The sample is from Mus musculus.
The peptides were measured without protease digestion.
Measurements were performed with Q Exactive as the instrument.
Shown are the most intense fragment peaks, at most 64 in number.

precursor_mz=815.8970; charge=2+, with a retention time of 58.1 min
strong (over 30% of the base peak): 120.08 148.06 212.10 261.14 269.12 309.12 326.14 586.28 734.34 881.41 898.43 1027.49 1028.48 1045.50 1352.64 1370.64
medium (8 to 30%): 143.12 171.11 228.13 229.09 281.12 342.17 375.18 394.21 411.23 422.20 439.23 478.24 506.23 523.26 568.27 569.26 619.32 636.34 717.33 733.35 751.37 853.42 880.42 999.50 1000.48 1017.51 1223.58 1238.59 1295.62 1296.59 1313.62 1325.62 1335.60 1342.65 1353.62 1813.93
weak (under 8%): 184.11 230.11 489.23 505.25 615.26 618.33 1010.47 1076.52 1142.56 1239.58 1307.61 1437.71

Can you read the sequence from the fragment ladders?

The precursor has m/z 815.8970 and charge 2+, which gives a neutral mass of 1629.779 Da.

The y series is read from the C-terminus and starts from water plus a proton (19.018):
y1 148.06: +129.04 = E
y2 261.14: +113.08 = L/I
y? 375.18: +114.04 = tentatively N, or G + G
y? 489.23: +114.05 = N
y? 586.28: +97.05 = P
y? 733.35: +147.07 = F
y? 880.42: +147.07 = F
From the last y ion up to MH+: 750.37 = residues left unassigned

b ladder, read from the N-terminal end, beginning with a proton (1.007):
b2 230.11: +229.10 = a gap that may be Q + T (this step gives no order)
b? 523.26: +293.15 = a gap that may be H + R (this step gives no order)
b? 636.34: +113.08 = L/I
b? 751.37: +115.03 = D
b? 898.43: +147.06 = F
b? 1045.50: +147.07 = F
b? 1142.56: +97.06 = P
b? 1313.62: +171.06 = a gap that may be G + N (this step gives no order)
b? 1370.64: +57.02 = G
Subtract the last b ion from the whole peptide (MH+, less water): 242.14 = a gap that may be E + L/I, or K + N (this step gives no order)

Joining the ladders at b 1313.62 and y 375.18: 57.01 = G

From these steps alone: <229.10><293.15>LDFFPNGGLE. Any L could be I.

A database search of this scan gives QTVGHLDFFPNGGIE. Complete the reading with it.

QT accounts for the 229.10 gap (calc. 229.106).
VGH accounts for the 293.15 gap (calc. 293.149).
Its calculated mass is 1629.779 Da, and the precursor gives 1629.779.

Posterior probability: 0.99
Explained peaks: 586.28 -> y6, 1045.50 -> b9, 326.14 -> int PNGG, 1028.48 -> b9-NH3, 212.10 -> b2-H2O, 1370.64 -> b13, 1352.64 -> b13-H2O, 1027.49 -> b9-H2O, 269.12 -> int PNG, 261.14 -> y2, 148.06 -> y1, 734.34 -> b7-NH3, 120.08 -> immonium F, 881.41 -> b8-NH3, 898.43 -> b8, 439.23 -> int PNGGI, 733.35 -> y7, 1353.62 -> b13-NH3, 506.23 -> b5-NH3, 1017.51 -> a9, 1295.62 -> b12-H2O, 569.26 -> y6-NH3, 880.42 -> y8, 228.13 -> int GGI, 1313.62 -> b12, 523.26 -> b5, 1342.65 -> a13, 1296.59 -> b12-NH3, 143.12 -> int GI-CO, 636.34 -> b6, 619.32 -> b6-NH3, 751.37 -> b7, 375.18 -> y4, 229.09 -> int NGG, 568.27 -> y6-H2O, 1238.59 -> b11-H2O, 342.17 -> int NGGI, 171.11 -> int GI, 230.11 -> b2, 1142.56 -> b10, 1239.58 -> b11-NH3, 489.23 -> y5, 505.25 -> b5-H2O, 618.33 -> b6-H2O